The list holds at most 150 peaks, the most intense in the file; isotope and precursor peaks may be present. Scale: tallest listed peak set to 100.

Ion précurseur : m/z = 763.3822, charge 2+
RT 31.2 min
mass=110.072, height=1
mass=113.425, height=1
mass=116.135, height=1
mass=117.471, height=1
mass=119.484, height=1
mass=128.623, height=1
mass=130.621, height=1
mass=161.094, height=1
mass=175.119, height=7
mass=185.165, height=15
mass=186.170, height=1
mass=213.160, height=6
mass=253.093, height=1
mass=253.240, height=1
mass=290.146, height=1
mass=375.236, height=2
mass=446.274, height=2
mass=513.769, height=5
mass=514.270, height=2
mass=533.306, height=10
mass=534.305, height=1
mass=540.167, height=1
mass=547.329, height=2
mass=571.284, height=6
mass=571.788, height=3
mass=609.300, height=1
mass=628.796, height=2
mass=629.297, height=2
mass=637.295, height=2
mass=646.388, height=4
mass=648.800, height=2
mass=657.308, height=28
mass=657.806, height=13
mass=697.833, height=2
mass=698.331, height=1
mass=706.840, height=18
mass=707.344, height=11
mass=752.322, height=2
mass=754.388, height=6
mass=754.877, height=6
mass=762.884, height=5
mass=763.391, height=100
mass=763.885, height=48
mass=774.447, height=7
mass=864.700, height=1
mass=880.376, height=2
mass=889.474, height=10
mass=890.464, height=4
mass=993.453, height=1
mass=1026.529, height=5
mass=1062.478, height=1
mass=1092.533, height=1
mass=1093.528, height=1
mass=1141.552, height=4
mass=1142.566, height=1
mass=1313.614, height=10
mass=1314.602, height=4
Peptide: IVGDDHDQISASIR - 0.99
Modifications: none
Matched intensity: 53%
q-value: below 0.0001
Protein match: Molybdopterin binding domain (Pden_1980, A1B3H8)
Residues: 46-59
Peaks accounted for:
110.07 → imm H
175.12 → y1
185.17 → a2
186.17 → a2 isotope
213.16 → b2
253.09 → internal-DH
375.24 → y3
446.27 → y4
513.77 → y9^2
514.27 → y9^2 isotope
533.31 → y5
534.31 → y5 isotope
571.28 → y10^2
571.79 → y10^2 isotope
609.30 → a6
628.80 → y11^2
629.30 → y11^2 isotope
637.30 → b6
646.39 → y6
648.80 → y12-NH3^2
657.31 → y12^2
657.81 → y12^2 isotope
697.83 → y13-H2O^2
698.33 → y13-H2O^2 isotope
706.84 → y13^2
707.34 → y13^2 isotope
752.32 → b7
754.39 → parent-H2O^2
754.88 → parent-NH3^2
774.45 → y7
880.38 → b8
889.47 → y8
993.45 → b9
1026.53 → y9
1062.48 → b10-H2O
1141.55 → y10
1313.61 → y12

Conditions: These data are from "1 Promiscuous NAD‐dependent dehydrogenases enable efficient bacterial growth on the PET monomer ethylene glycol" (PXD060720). Species: Paracoccus denitrificans SD1. The sample: material: cells. Digested with trypsin. Fragmentation was carried out by HCD, with Orbitrap Exploris 480 as the instrument.